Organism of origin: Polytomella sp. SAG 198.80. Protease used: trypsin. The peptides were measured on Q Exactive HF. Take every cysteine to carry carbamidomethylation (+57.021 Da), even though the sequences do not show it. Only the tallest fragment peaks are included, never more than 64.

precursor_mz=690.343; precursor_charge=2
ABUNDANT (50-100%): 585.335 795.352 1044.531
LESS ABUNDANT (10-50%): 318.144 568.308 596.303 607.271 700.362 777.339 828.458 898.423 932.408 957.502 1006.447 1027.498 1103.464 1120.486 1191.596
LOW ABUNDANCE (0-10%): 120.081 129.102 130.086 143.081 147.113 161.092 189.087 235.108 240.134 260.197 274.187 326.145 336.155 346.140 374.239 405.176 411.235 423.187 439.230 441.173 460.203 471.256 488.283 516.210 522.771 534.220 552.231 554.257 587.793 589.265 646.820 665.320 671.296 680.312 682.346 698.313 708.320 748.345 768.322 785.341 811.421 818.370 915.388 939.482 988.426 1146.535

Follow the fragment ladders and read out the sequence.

Precursor m/z 690.343 at 2+ works out to 1378.671 Da neutral mass.

y ladder, read from the C-terminal end, beginning with water plus a proton (19.018):
y1 147.113: +128.095 = K
y2 260.197: +113.084 = L/I
y3 374.239: +114.042 = N
y4 488.283: +114.044 = N
y5 585.335: +97.052 = P
y6 700.362: +115.027 = D
y7 828.458: +128.096 = K
y8 957.502: +129.044 = E
y9 1044.531: +87.029 = S
y10 1191.596: +147.065 = F
From the last y ion to the intact peptide (MH+): 188.08 = tentatively S + T, order unknown

b series read N-terminus first; origin at a proton (1.007):
b2 189.087: +188.080 = tentatively G + M, or S + T, order unknown
b3 336.155: +147.068 = F
b4 423.187: +87.032 = S
b5 552.231: +129.044 = E
b7 795.352: +243.121 = tentatively D + K, or R + S, order unknown
b9 1006.447: +211.095 = tentatively N + P, order unknown
b10 1120.486: +114.039 = N
Spacing between the final b ion and MH+ minus water: 241.18 = tentatively K + L/I, order unknown

Sequence with mass gaps: <gap 188.080>FSEKDPNNLK. L = Leu or Ile.

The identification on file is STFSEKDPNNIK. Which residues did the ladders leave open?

188.080: ST, 188.080 by calculation
Whole peptide: calculated 1378.673 Da, measured 1378.671.

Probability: 0.99
Peak identities: 120.08 = imm F; 129.10 = y1-H2O; 130.09 = y1-NH3; 147.11 = y1; 161.09 = a2; 189.09 = b2; 235.11 = int FS; 260.20 = y2; 318.14 = b3-H2O; 326.15 = int PNN; 336.16 = b3; 374.24 = y3; 405.18 = b4-H2O; 423.19 = b4; 439.23 = int PNNI; 441.17 = int DPNN; 460.20 = int SEKD; 471.26 = y4-NH3; 488.28 = y4; 522.77 = y9++; 534.22 = b5-H2O; 552.23 = b5; 568.31 = y5-NH3; 585.34 = y5; 587.79 = y10-NH3++; 596.30 = y10++; 682.35 = y6-H2O; 700.36 = y6; 777.34 = b7-H2O; 795.35 = b7; 828.46 = y7; 939.48 = y8-H2O; 957.50 = y8; 1006.45 = b9; 1027.50 = y9-NH3; 1044.53 = y9; 1103.46 = b10-NH3; 1120.49 = b10; 1191.60 = y10